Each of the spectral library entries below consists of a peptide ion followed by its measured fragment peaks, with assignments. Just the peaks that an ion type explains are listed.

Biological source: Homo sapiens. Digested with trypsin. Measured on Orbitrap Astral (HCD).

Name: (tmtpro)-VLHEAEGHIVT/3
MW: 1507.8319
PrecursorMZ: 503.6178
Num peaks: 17
110.071 100 imm(H)
219.133 10 y2
305.214 9 whole tag
324.132 7 int(EGH)
327.716 7 b3^2
350.217 7 int(HIV)
392.235 9 b4^2
404.281 27 b1
427.763 22 b5^2
492.278 8 b6^2
517.364 13 b2
520.786 29 b7^2
589.314 18 b8^2
645.860 15 b9^2
654.426 5 b3
686.378 9 b10-18^2
1040.564 10 b7
P(correct): 99%